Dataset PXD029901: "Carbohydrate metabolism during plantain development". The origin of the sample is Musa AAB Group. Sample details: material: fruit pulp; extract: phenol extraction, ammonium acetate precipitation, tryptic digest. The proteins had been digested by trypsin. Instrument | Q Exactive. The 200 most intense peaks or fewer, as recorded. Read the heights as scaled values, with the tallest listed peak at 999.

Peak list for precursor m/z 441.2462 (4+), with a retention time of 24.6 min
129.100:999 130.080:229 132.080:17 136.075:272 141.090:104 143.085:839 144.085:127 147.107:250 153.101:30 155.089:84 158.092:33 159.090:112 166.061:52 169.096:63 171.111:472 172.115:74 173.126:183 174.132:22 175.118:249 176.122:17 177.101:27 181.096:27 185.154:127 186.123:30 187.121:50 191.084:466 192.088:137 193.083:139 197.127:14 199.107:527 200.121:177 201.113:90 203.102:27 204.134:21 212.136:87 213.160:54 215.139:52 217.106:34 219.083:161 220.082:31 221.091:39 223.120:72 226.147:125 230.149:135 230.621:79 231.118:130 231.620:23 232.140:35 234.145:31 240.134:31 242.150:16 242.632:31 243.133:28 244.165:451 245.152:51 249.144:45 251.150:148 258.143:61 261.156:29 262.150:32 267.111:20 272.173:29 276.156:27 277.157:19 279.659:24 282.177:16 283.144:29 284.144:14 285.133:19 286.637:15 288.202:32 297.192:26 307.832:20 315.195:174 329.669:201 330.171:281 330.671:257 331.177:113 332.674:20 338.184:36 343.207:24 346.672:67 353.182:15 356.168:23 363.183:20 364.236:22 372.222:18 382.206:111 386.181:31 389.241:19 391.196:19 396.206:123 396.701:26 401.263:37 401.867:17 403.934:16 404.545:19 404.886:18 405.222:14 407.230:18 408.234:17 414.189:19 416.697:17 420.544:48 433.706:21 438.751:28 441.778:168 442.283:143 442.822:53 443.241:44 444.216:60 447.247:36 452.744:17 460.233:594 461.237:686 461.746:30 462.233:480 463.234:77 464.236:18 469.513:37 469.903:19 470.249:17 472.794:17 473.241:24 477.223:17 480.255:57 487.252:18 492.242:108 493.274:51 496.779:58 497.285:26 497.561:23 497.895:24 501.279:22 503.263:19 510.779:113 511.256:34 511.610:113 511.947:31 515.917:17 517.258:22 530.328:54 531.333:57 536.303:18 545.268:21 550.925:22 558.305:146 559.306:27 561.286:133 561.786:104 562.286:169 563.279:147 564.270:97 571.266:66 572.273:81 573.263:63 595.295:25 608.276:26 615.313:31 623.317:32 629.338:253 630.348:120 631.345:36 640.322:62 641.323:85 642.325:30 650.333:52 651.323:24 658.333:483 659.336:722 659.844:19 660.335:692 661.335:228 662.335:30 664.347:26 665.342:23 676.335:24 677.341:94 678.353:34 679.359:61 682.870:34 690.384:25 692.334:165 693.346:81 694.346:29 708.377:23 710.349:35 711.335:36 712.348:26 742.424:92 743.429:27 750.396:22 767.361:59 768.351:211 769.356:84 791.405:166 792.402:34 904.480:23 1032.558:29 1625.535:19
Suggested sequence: TKPAKEEHVIAGWAPK
P(correct): 90%
Mods: none
Elemental formula: C81H128N22O22
Theoretical neutral mass: 1760.9574 Da
Error: -0.9 ppm
Matched intensity: 13%
Backbone bonds with an ion: 8 of 15
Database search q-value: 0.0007
Neutral mass: 1760.956 Da
Order not shown by the fragments: T1-K2, P3-A4, K5-H8, W13-A14, P15-K16
Ions assigned:
461.24 → b8++
244.17 → y2+
629.34 → y6+
558.31 → y5+
230.15 → b2+
510.78 → b9++
511.61 → y14+++
159.09 → immonium W
742.42 → y7+
212.14 → b2-H2O+
682.87 → y12++
242.63 → y4-NH3++
511.95 → y14+++ M+1
743.43 → y7+ M+1
559.31 → y5+ M+1
297.19 → y3-H2O+
279.66 → y5++
501.28 → y4+
307.83 → b8+++